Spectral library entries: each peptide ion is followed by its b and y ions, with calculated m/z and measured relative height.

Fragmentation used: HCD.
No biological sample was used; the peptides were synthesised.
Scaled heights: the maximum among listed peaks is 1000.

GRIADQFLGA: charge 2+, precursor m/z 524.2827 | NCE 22
147.076 ... 450 = y2
260.160 ... 210 = y3
321.172 ... 20 = b6(2+)
394.706 ... 410 = b7(2+)
398.251 ... 30 = b4
407.229 ... 50 = y4
451.248 ... 580 = b8(2+)
479.759 ... 310 = b9(2+)
513.278 ... 60 = b5
535.287 ... 20 = y5
641.337 ... 180 = b6
650.314 ... 10 = y6
788.405 ... 1000 = b7
901.489 ... 620 = b8
958.510 ... 30 = b9

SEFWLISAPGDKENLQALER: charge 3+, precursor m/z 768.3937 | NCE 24
175.119 ... 20 = y1
217.082 ... 250 = b2
304.162 ... 20 = y2
364.150 ... 260 = b3
417.246 ... 20 = y3
488.283 ... 50 = y4
550.230 ... 200 = b4
550.807 ... 20 = y9(2+)
608.320 ... 10 = y10(2+)
616.341 ... 60 = y5
636.831 ... 20 = y11(2+)
663.314 ... 190 = b5
685.357 ... 770 = y12(2+)
720.876 ... 350 = y13(2+)
729.425 ... 20 = y6
764.392 ... 1000 = y14(2+)
776.398 ... 70 = b6
820.934 ... 900 = y15(2+)
843.468 ... 30 = y7
863.430 ... 20 = b7
877.476 ... 710 = y16(2+)
934.467 ... 10 = b8
970.515 ... 340 = y17(2+)
972.511 ... 30 = y8
1044.050 ... 180 = y18(2+)
1100.606 ... 20 = y9
1369.707 ... 40 = y12

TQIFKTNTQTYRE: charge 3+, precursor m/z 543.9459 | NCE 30
148.060 ... 300 = y1
230.114 ... 900 = b2
304.162 ... 40 = y2
343.198 ... 90 = b3
467.225 ... 130 = y3
568.273 ... 410 = y4
570.786 ... 520 = y9(2+)
644.320 ... 650 = y10(2+)
696.331 ... 190 = y5
700.862 ... 1000 = y11(2+)
764.891 ... 60 = y12(2+)
797.379 ... 140 = y6
833.452 ... 40 = b7
911.422 ... 150 = y7
1012.469 ... 390 = y8
1140.564 ... 110 = y9

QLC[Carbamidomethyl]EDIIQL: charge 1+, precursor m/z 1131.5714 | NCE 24
242.150 ... 50 = b2
646.250 ... 290 = b5
759.334 ... 1000 = b6
872.418 ... 940 = b7
890.429 ... 110 = y7
1000.477 ... 570 = b8

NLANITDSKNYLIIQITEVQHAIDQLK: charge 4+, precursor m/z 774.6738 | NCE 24
147.113 ... 67 = y1
228.134 ... 500 = b2
299.171 ... 233 = b3
388.255 ... 67 = y3
413.214 ... 100 = b4
526.298 ... 200 = b5
545.974 ... 100 = y14(3+)
590.820 ... 33 = y10(2+)
616.366 ... 33 = y5
617.807 ... 167 = b11(2+)
627.346 ... 33 = b6
641.344 ... 267 = y11(2+)
674.349 ... 200 = b12(2+)
687.404 ... 67 = y6
697.886 ... 333 = y12(2+)
730.891 ... 167 = b13(2+)
742.373 ... 33 = b7
761.915 ... 467 = y13(2+)
785.441 ... 100 = y20(3+)
787.433 ... 67 = b14(2+)
818.457 ... 600 = y14(2+)
823.783 ... 33 = y21(3+)
824.462 ... 100 = y7
851.462 ... 67 = b15(2+)
857.466 ... 333 = y22(3+)
874.999 ... 367 = y15(2+)
895.160 ... 133 = y23(3+)
931.541 ... 133 = y16(2+)
933.175 ... 400 = y24(3+)
952.521 ... 33 = y8
956.854 ... 1000 = y25(3+)
1070.094 ... 33 = y18(2+)
1071.543 ... 33 = b10
1234.606 ... 67 = b11
1281.680 ... 33 = y11
1347.690 ... 67 = b12

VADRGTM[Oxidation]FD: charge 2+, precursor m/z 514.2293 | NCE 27
134.045 ... 130 = y1
171.113 ... 220 = b2
281.113 ... 720 = y2
286.140 ... 20 = b3
300.659 ... 10 = b6(2+)
374.176 ... 290 = b7(2+)
428.149 ... 60 = y3
442.241 ... 60 = b4
447.711 ... 90 = b8(2+)
499.262 ... 30 = b5
600.310 ... 150 = b6
742.319 ... 30 = y6
747.345 ... 1000 = b7
857.346 ... 400 = y7
894.414 ... 80 = b8

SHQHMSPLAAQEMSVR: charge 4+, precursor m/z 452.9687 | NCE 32
175.119 ... 280 = y1
225.098 ... 90 = b2
246.634 ... 30 = y4(2+)
274.187 ... 110 = y2
311.132 ... 30 = b5(2+)
353.157 ... 50 = b3
354.648 ... 280 = b6(2+)
361.219 ... 720 = y3
403.174 ... 640 = b7(2+)
446.221 ... 240 = y8(2+)
459.716 ... 880 = b8(2+)
486.239 ... 100 = y13(3+)
490.216 ... 80 = b4
492.260 ... 800 = y4
495.235 ... 1000 = b9(2+)
530.753 ... 240 = b10(2+)
594.783 ... 30 = b11(2+)
621.302 ... 670 = y5
659.304 ... 20 = b12(2+)
708.288 ... 290 = b6
749.361 ... 80 = y6
820.398 ... 10 = y7
891.435 ... 20 = y8
918.425 ... 100 = b8
989.462 ... 70 = b9
1060.499 ... 40 = b10

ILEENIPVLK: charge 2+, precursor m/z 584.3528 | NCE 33
147.113 ... 260 = y1
227.175 ... 280 = b2
260.197 ... 320 = y2
356.218 ... 50 = b3
359.265 ... 30 = y3
456.318 ... 1000 = y4
527.811 ... 20 = y9(2+)
569.402 ... 60 = y5
599.304 ... 80 = b5
683.445 ... 120 = y6
712.388 ... 30 = b6
812.488 ... 240 = y7
908.509 ... 50 = b8
941.530 ... 600 = y8
1054.614 ... 180 = y9